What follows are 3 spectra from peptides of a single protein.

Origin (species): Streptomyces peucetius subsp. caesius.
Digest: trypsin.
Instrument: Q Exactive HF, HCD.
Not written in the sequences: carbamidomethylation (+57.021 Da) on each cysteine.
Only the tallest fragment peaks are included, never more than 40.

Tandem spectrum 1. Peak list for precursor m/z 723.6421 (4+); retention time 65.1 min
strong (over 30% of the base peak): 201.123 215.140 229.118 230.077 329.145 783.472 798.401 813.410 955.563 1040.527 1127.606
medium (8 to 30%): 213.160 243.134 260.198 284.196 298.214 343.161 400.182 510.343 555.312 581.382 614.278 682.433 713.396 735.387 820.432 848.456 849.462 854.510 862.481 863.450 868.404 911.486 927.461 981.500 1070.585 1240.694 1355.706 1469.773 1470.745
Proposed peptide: ALLEQGADIEIVAVNDLGDTATTAHLLK
Est. probability: 0.99
Runners-up: none close
Ions assigned: 201.123 -> internal DI-CO | 213.160 -> internal IV | 215.140 -> internal LE-CO | 229.118 -> internal DI | 230.077 -> internal ND | 243.134 -> internal LE | 260.198 -> y2 | 284.196 -> internal IVA | 298.214 -> b3 | 329.145 -> internal VND | 343.161 -> internal NDL | 400.182 -> internal AVND | 510.343 -> y4 | 555.312 -> b5 | 581.382 -> y5 | 682.433 -> y6 | 735.387 -> y14 2+ | 783.472 -> y7 | 798.401 -> b8 | 820.432 -> y16 2+ | 854.510 -> y8 | 911.486 -> b9 | 955.563 -> y9 | 1040.527 -> b10 | 1070.585 -> y10 | 1127.606 -> y11 | 1240.694 -> y12 | 1355.706 -> y13 | 1469.773 -> y14

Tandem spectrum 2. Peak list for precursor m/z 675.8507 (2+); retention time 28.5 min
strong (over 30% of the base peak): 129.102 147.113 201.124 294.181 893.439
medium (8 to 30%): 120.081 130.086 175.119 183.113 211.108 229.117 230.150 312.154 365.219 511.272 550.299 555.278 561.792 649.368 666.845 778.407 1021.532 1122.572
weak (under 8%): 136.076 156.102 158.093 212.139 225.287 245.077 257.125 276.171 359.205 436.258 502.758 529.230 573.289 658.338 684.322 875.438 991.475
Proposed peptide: EVTKDEVNAAFK
Est. probability: 0.99
Runners-up: none close
Ions assigned: 120.081 -> immonium F | 129.102 -> y1-H2O | 130.086 -> y1-NH3 | 147.113 -> y1 | 201.124 -> a2 | 211.108 -> b2-H2O | 212.139 -> internal TK-H2O | 229.117 -> b2 | 230.150 -> internal TK | 245.077 -> internal DE | 257.125 -> internal NAA | 276.171 -> y2-H2O | 294.181 -> y2 | 312.154 -> b3-H2O | 365.219 -> y3 | 436.258 -> y4 | 502.758 -> y9-NH3 2+ | 511.272 -> y9 2+ | 550.299 -> y5 | 555.278 -> b5-H2O | 561.792 -> y10 2+ | 573.289 -> b5 | 649.368 -> y6 | 666.845 -> prec-H2O 2+ | 684.322 -> b6-H2O | 778.407 -> y7 | 893.439 -> y8 | 1021.532 -> y9 | 1122.572 -> y10

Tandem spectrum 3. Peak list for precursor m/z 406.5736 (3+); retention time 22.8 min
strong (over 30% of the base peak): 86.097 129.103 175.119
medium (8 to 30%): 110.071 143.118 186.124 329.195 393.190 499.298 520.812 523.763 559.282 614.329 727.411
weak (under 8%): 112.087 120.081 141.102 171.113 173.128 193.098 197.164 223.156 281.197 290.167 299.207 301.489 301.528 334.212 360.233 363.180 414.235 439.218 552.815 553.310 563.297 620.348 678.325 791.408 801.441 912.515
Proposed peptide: LKGKLDGIAM(ox)R
Est. probability: 0.99
Runners-up: none close
Ions assigned: 86.097 -> immonium L/I | 112.087 -> immonium R-NH3 | 141.102 -> b3-H2O 2+ | 175.119 -> y1 | 281.197 -> b3-H2O | 299.207 -> b3 | 329.195 -> y3-CH4SO | 393.190 -> y3 | 414.235 -> internal GKLD | 499.298 -> y5-CH4SO | 520.812 -> y10-CH4SO 2+ | 552.815 -> y10 2+ | 563.297 -> y5 | 614.329 -> y6-CH4SO | 678.325 -> y6 | 727.411 -> y7-CH4SO | 791.408 -> y7

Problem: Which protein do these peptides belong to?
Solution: Type I glyceraldehyde-3-phosphate dehydrogenase (gap, A0ABY6I3E6).

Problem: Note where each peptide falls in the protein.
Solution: ALLEQGADIEIVAVNDLGDTATTAHLLK (20-47), LKGKLDGIAMR (224-234), EVTKDEVNAAFK (252-263).

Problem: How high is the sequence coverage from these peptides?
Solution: They cover 51 of 336 residues (15%).